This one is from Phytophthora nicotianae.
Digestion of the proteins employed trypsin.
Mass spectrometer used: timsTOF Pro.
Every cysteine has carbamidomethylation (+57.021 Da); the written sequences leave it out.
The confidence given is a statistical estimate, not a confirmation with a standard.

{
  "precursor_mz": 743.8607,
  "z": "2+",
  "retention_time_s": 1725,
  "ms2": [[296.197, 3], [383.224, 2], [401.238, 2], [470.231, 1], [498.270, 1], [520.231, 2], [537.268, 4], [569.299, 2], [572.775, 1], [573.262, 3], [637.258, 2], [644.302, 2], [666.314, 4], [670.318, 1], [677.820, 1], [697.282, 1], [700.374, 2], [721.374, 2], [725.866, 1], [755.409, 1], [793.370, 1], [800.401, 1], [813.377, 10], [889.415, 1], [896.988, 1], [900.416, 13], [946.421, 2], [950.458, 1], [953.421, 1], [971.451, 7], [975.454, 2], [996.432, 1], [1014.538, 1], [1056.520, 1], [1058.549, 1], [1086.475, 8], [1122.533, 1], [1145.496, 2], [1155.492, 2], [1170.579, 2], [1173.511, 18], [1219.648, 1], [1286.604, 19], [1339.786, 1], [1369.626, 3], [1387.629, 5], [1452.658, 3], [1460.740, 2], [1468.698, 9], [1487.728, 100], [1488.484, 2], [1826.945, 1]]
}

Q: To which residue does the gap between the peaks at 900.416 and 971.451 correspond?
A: Subtraction gives 71.035, which matches the residue mass of alanine (A) (71.037).

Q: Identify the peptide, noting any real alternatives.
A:
1. VTISDASFEFENK | 99%

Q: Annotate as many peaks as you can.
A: 1286.604 = y11 | 1173.511 = y10 | 900.416 = y7 | 813.377 = y6 | 1086.475 = y9 | 971.451 = y8 | 1387.629 = y12 | 666.314 = y5 | 537.268 = y4 | 296.197 = b3-H2O | 1369.626 = y12-H2O | 520.231 = y4-NH3 | 1155.492 = y10-H2O | 569.299 = b6-H2O | 383.224 = b4-H2O | 401.238 = b4 | 953.421 = y8-H2O | 950.458 = b9